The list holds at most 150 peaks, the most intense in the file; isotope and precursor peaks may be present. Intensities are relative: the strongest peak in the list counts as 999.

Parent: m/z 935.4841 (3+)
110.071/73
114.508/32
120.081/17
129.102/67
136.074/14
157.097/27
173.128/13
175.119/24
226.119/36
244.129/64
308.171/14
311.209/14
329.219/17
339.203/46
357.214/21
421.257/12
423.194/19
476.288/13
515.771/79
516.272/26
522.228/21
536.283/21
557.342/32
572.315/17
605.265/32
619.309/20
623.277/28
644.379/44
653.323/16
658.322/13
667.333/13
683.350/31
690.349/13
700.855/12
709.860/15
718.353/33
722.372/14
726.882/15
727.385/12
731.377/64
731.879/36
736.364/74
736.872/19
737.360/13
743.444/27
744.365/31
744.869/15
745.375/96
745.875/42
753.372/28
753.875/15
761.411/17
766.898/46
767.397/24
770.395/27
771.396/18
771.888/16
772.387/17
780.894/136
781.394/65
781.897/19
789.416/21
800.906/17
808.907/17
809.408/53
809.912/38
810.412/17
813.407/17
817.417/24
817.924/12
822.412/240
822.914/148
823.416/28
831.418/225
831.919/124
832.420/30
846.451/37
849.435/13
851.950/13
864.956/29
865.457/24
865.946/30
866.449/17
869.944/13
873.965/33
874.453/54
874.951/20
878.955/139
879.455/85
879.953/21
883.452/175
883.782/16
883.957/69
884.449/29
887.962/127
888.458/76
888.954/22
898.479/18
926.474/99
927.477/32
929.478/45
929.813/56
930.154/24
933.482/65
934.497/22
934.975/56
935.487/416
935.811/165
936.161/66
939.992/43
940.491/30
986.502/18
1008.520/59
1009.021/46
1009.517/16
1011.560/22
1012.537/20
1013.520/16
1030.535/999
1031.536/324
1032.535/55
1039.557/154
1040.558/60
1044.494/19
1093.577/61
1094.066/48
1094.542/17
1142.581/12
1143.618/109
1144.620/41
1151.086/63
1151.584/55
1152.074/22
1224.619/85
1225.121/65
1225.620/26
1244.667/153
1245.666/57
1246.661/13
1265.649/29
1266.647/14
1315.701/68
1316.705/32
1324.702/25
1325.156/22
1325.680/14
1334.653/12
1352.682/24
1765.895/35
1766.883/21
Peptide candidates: {"GVSLFDGLHIPESHATLPSCVSPATIR": "near certain, 99%"}
PTMs: none
Formula: C124H198N34O38S
Error: -0.8 ppm
Share of listed intensity explained: 79%
Protein: Enolase C-terminal domain-containing protein (Amuc_1816, B2UN23)
Position in protein: 82-108
Organism: Akkermansia muciniphila
Neutral mass: 2803.430 Da
Peak identities: 110.071 is imm. H, 120.081 is imm. F, 129.102 is a2, 157.097 is b2, 175.119 is y1, 226.119 is b3-H2O, 244.129 is b3, 308.171 is internal-GLH, 329.219 is a4, 339.203 is b4-H2O, 357.214 is b4, 421.257 is internal-GLHI, 515.771 is y10 2+, 516.272 is y10 2+ 13C, 522.228 is internal-PESHA, 557.342 is y5, 572.315 is y11 2+, 619.309 is b6, 623.277 is internal-PESHAT, 644.379 is y6, 658.322 is b7-H2O, 726.882 is y14 2+, 727.385 is y14 2+ 13C, 736.364 is b14-H2O 2+, 736.872 is b14-H2O 2+ 13C, 743.444 is y7, 745.375 is b14 2+, 745.875 is b14 2+ 13C, 770.395 is y15 2+, 771.888 is b15-H2O 2+, 772.387 is b15-H2O 2+ 13C, 780.894 is b15 2+, 781.394 is b15 2+ 13C, 781.897 is b15 2+ 13C2, 789.416 is b8, 822.412 is b16-H2O 2+, 822.914 is b16-H2O 2+ 13C, 823.416 is b16-H2O 2+ 13C2, 831.418 is b16 2+, 831.919 is b16 2+ 13C, 832.420 is b16 2+ 13C2, 846.451 is y8, 878.955 is b17-H2O 2+, 879.455 is b17-H2O 2+ 13C, 879.953 is b17-H2O 2+ 13C2, 883.452 is y17 2+, 883.957 is y17 2+ 13C, 887.962 is b17 2+, 888.458 is b17 2+ 13C, 888.954 is b17 2+ 13C2, 898.479 is a9, 926.474 is b9, 927.477 is b9 13C, 929.478 is precursor-H2O 3+, 929.813 is precursor-H2O 3+ 13C, 930.154 is precursor-H2O 3+ 13C2, 933.482 is y9, 935.487 is precursor 3+, 939.992 is y18 2+, 940.491 is y18 2+ 13C, 1008.520 is y19 2+, 1009.021 is y19 2+ 13C, 1009.517 is y19 2+ 13C2, 1011.560 is a10, 1030.535 is y10, 1031.536 is y10 13C, 1032.535 is y10 13C2, 1039.557 is b10, 1040.558 is b10 13C, 1093.577 is y21 2+, 1142.581 is y22-NH3 2+, 1143.618 is y11, 1144.620 is y11 13C, 1151.086 is y22 2+, 1151.584 is y22 2+ 13C, 1224.619 is y23 2+, 1225.121 is y23 2+ 13C, 1225.620 is y23 2+ 13C2, 1244.667 is y12, 1245.666 is y12 13C, 1246.661 is y12 13C2, 1265.649 is b12, 1266.647 is b12 13C, 1315.701 is y13, 1316.705 is y13 13C, 1352.682 is b13, 1765.895 is y17

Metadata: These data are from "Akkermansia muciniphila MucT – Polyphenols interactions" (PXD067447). Organism: Akkermansia muciniphila ATCC BAA-835. Protein digestion was performed with trypsin. Acquisition details: instrument Orbitrap Exploris 480, fragmentation HCD.